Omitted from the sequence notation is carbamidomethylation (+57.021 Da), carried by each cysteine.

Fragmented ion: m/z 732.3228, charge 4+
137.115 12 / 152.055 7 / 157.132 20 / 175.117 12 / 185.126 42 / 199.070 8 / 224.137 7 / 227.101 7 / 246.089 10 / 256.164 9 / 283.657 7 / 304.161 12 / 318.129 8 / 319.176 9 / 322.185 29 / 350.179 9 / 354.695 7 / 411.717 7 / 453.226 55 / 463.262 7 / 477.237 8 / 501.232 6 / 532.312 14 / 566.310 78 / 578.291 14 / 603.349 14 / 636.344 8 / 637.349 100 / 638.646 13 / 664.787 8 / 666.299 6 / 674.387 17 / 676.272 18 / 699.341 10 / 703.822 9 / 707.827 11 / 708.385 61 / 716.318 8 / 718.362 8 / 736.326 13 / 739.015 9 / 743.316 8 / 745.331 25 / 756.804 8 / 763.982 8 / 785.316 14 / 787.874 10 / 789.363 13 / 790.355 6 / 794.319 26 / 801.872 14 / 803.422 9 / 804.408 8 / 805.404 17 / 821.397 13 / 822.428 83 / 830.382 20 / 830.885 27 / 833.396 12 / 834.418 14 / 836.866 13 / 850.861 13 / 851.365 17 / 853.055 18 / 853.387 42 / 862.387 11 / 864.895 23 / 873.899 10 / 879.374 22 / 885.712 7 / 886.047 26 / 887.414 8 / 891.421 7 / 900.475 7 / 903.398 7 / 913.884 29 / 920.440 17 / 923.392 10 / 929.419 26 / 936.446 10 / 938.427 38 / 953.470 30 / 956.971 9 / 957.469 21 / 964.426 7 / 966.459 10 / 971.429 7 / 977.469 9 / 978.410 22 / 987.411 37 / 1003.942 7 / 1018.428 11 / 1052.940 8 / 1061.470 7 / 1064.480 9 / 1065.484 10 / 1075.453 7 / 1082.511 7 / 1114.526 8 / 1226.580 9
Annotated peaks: {"y1": 185.126, "y2": 322.185, "y3": 453.226, "y4": 566.310, "y4++": 283.657, "y5": 637.349, "y5++": 319.176, "y6": 708.385, "y6++": 354.695, "y7": 822.428, "y7++": 411.717, "y8": 953.470, "y8++": 477.237, "y9": 1082.511, "y11": 1226.580, "b2": 224.137, "b6": 676.272, "b7": 789.363, "b8": 903.398, "b9": 1018.428, "b10": 1075.453, "b15++": 794.319, "b16++": 850.861, "b17++": 879.374, "b19++": 987.411, "b20++": 1052.940, "b22+++": 763.982, "y8-NH3": 936.446, "y9-H2O": 1064.480, "y9-NH3": 1065.484, "b4-H3PO4": 350.179, "b5-H3PO4": 463.262, "b6-H3PO4": 578.291, "b8-H3PO4": 805.404, "b9-H3PO4": 920.440, "b10-H3PO4": 977.469, "b11-H3PO4": 1114.526, "b13-H3PO4++": 666.299, "b14-H2O++": 756.804, "b15-H3PO4++": 745.331, "b15-H2O++": 785.316, "b16-H3PO4++": 801.872, "b17-H3PO4++": 830.382, "b18-H3PO4++": 873.899, "b18-H2O++": 913.884, "b19-H3PO4++": 938.427, "b19-H2O++": 978.410, "b20-H3PO4++": 1003.942, "parent-H3PO4++++": 707.827, "internal MN": 246.089, "internal AAL": 256.164, "b7 13C": 790.355, "b17-H3PO4++ 13C": 830.885, "b16++ 13C": 851.365}
Proposed sequence: R[+10.0083]GGS[+79.9663]LDINDGHCGTGLGSEMNAALMHR[+10.0083] (0.99)
Mods: a heavy SILAC label on R1, phosphorylation on S4 and a heavy SILAC label on R27
Monoisotopic mass: 2925.2584 Da
Share of listed intensity explained: 66%
Taxon: Homo sapiens
Observed mass: 2925.262 Da

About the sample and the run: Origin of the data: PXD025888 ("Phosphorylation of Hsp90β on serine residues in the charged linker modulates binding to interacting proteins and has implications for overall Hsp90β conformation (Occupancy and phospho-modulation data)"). Organism of origin: Homo sapiens. Data acquired on Orbitrap Fusion.